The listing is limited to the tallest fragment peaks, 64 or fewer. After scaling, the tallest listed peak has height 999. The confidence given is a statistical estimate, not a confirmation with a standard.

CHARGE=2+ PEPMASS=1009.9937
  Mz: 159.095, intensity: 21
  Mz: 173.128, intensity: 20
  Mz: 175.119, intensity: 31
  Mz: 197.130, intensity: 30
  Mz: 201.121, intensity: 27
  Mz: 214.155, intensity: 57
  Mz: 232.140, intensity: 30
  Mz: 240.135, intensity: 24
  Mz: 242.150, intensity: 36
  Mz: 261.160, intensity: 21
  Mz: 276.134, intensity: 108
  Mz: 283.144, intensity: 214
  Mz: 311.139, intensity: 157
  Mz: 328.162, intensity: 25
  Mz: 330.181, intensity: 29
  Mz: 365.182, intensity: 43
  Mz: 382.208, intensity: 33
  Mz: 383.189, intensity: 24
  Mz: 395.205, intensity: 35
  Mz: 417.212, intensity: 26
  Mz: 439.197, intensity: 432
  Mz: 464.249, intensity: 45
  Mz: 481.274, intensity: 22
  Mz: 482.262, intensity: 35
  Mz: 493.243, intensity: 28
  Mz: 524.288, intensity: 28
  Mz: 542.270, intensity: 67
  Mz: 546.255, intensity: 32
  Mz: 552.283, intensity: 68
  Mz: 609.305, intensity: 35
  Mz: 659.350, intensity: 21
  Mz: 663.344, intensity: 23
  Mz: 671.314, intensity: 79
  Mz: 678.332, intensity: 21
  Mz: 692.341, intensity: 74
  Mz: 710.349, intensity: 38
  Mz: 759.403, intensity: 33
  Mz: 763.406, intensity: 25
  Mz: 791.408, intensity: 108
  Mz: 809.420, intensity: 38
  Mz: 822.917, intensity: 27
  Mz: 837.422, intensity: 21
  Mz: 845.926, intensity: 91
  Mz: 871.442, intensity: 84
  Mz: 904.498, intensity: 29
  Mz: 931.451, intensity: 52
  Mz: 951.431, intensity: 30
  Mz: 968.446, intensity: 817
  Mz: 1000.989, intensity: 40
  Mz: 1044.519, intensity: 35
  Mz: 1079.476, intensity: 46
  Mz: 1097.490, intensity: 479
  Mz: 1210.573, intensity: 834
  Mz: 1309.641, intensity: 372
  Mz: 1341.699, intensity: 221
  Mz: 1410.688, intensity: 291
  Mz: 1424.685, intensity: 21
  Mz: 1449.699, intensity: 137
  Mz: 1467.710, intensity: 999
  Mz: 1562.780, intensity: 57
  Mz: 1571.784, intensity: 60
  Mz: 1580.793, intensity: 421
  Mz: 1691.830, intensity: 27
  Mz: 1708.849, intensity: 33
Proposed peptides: {"YFQIGTVIEPAEEFYGR": "99%"}
Modifications: none
Calculated mass: 2017.9785 Da
Matched intensity: 84%
Bonds covered: 13 of 16
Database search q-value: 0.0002
Observed mass: 2017.973 Da
What each peak is:
mz,ion
175.119,y1
232.140,y2
395.205,y3
542.270,y4
671.314,y5
968.446,y8
1097.490,y9
1210.573,y10
1309.641,y11
1410.688,y12
1467.710,y13
1580.793,y14
1708.849,y15
311.139,b2
439.197,b3
552.283,b4
609.305,b5
710.349,b6
809.420,b7
1079.476,y9-18
1449.699,y13-18
1562.780,y14-18
1691.830,y15-17
845.926,y15-18(2+)
692.341,b6-18
791.408,b7-18
904.498,b8-18
283.144,a2
524.288,a4
1000.989,p-18(2+)
214.155,internal QI-28
242.150,internal QI
276.134,internal FQ

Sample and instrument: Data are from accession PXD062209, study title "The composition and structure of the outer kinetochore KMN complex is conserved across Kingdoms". Organism: Arabidopsis thaliana. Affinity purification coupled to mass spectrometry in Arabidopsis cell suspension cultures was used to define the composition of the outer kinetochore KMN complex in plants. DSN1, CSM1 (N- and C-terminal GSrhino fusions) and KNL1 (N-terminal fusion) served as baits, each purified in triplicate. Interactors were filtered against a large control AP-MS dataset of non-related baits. The sample: material: cell suspension culture; extract: GSrhino affinity purification, on-bead digest. enzyme=trypsin. The instrument was Q Exactive.